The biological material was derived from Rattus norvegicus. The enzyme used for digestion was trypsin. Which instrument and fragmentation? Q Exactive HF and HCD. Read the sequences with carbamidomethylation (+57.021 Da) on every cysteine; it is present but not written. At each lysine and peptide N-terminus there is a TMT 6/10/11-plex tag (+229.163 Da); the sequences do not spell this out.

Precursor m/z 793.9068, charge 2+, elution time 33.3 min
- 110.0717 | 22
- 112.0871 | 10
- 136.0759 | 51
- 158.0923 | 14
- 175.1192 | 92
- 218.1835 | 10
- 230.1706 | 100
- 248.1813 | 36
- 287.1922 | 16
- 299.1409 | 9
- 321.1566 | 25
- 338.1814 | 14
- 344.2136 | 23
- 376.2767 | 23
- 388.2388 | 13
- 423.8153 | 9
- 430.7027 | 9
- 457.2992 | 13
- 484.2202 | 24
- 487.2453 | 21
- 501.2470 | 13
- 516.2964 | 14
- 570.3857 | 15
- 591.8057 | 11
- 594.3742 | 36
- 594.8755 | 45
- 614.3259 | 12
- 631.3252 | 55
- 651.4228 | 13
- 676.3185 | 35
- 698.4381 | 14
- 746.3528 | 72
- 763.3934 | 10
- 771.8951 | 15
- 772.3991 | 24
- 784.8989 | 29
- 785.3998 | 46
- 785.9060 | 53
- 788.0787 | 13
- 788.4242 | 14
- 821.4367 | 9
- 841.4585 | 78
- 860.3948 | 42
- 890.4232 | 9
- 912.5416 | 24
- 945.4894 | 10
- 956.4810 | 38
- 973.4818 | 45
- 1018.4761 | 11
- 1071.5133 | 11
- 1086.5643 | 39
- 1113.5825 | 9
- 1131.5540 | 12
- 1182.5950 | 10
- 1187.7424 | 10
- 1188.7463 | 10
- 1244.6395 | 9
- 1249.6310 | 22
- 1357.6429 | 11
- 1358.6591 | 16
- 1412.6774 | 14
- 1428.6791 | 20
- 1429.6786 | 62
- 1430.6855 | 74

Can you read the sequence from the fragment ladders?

The precursor's neutral mass is 1585.799 Da, given m/z 793.9068 and charge 2+.

The y-ion series, read from the C-terminus, with a start of 19.018 (water plus a proton):
y1 175.1192: +156.1014 = R
y2 338.1814: +163.0622 = Y
y3 501.2470: +163.0656 = Y
y4 614.3259: +113.0789 = L/I
y6 841.4585: +227.1326 = a gap consistent with A + R, or L/I + N, or Q + V
y7 956.4810: +115.0225 = D
y8 1071.5133: +115.0323 = D
Intact peptide (MH+) less the final y ion: 515.29 = a gap (residues unknown)

b-ion series, N-terminus onward, starting at 1.007 (a proton):
b1 287.1922: +286.1849 = G with the terminal +229.16
b2 388.2388: +101.0466 = T
b3 516.2964: +128.0576 = Q
b4 631.3252: +115.0288 = D
b5 746.3528: +115.0276 = D
b6 860.3948: +114.0420 = N
b7 973.4818: +113.0870 = L/I
b8 1086.5643: +113.0825 = L/I
b9 1249.6310: +163.0667 = Y
Subtracting water and the last b ion from MH+: 319.16 = a gap consistent with R + Y

Spectrum assigned to GTQDDNLLYYR (calc. 1585.794 Da). Note that the steps do not separate L from I.

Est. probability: 0.99
Fragment matches:
- y1, 175.1192
- y2, 338.1814
- y3, 501.2470
- y4, 614.3259
- y6, 841.4585
- y7, 956.4810
- y8, 1071.5133
- b1, 287.1922
- b2, 388.2388
- b3, 516.2964
- b4, 631.3252
- b5, 746.3528
- b6, 860.3948
- b7, 973.4818
- b8, 1086.5643
- b9, 1249.6310
- y1-NH3, 158.0923
- y2-NH3, 321.1566
- y3-NH3, 484.2202
- a7, 945.4894
- prec-H2O²⁺, 784.8989
- prec-NH3²⁺, 785.3998
- imm R-NH3, 112.0871
- imm Y, 136.0759
- tag ion, 230.1706
- prec-NH3²⁺ M+1, 785.9060
Probable co-eluting peptide: NLLQVDQNCVR, charge 2, m/z 794.43; its peaks: b2 457.2992, b3 570.3857, y5 676.3185, b4 698.4381, b6 912.5416, y8 1018.4761, y9 1131.5540, y10 1244.6395